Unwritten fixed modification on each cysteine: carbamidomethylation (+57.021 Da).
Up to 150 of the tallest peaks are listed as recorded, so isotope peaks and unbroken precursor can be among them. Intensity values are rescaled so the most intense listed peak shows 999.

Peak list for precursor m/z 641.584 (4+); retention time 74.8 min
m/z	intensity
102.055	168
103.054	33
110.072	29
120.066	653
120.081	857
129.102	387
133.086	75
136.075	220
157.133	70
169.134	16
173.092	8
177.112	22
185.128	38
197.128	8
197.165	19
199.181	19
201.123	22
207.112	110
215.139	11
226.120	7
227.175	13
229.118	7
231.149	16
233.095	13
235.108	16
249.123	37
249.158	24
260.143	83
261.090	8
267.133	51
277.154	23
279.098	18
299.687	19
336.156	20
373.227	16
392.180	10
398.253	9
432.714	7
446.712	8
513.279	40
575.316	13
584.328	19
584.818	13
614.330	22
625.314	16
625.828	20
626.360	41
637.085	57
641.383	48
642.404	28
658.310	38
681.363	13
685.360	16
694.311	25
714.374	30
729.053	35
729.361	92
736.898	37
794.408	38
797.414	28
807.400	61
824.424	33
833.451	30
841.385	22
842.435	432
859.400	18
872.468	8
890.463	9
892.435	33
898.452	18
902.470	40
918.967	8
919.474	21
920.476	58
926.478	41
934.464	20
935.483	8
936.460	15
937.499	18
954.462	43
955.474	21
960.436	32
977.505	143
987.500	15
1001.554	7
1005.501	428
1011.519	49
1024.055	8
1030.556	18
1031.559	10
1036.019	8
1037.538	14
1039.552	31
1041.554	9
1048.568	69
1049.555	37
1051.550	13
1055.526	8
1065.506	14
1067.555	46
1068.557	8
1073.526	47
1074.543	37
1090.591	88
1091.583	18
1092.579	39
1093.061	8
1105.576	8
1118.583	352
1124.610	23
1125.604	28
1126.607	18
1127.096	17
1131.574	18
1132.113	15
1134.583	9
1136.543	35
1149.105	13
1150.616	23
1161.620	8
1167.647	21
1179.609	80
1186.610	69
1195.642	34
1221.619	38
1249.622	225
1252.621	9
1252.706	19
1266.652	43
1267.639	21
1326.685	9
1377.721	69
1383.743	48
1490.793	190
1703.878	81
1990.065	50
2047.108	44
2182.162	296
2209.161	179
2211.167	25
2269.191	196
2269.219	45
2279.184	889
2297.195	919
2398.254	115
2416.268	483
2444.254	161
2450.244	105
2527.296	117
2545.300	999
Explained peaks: y1+ +T = 120.07, y2+ +F = 267.13, y7+ = 859.40, y8+ +T = 960.44, y9+ +L = 1073.53, y10+ +I = 1186.61, y15++ = 918.97, y21+ = 2450.24, b2+ +LA = 185.13, b4+ +GR = 398.25, b5+ +D = 513.28, b6+ +L = 626.36, b8+ +TD = 842.44, b9+ +Y = 1005.50, b10+ +L = 1118.58, b11+ +M = 1249.62, b11++ = 625.31, b12+ +K = 1377.72, b13+ +I = 1490.79, b17+ = 1990.07, b18+ +G = 2047.11, b18++ = 1024.06, b19++ +Y = 1105.58, b20+ +S = 2297.20, b20++ = 1149.11, b21+ +F = 2444.25, y1-H2O+ = 102.06, y2-H2O+ = 249.12, y3-H2O+ = 336.16, y7-H2O+ = 841.39, y9-H2O+ = 1055.53, y12-H2O++ = 714.37, y14-H2O+ = 1703.88, y18-H2O++ = 1074.54, b8-H2O+ = 824.42, b9-H2O+ = 987.50, b13-H2O++ = 736.90, b20-H2O+ = 2279.18, a2+ = 157.13, a9+ = 977.51, a10+ = 1090.59, a20+ = 2269.19, a21+ = 2416.27, p-H2O++++ = 637.09, LT-H2O internal = 197.13, IL-CO internal = 199.18, DL-CO internal = 201.12, SF-CO internal = 207.11, LT internal = 215.14, IL internal = 227.18, DL internal = 229.12, SF internal = 235.11, YL-CO internal = 249.16, MK internal = 260.14, YL internal = 277.15, DY internal = 279.10, LMK internal = 373.23, DYL internal = 392.18, F immonium = 120.08, Y immonium = 136.08
Best hit: LAGRDLTDYLMKILTERGYSFT
Probability correct: 0.99
Alternative assignments: none in contention
Modifications: none; Monoisotopic mass: 2562.3152 Da; Cleavages seen: 19 of 21; Precursor neutral mass: 2562.307 Da

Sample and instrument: organism=Mus musculus. Conditions of this sample: extract: 80% acetonitrile supernatant, HLB solid phase extraction, reduced and alkylated peptides. Digestion enzyme: none used. Spectra from Q Exactive.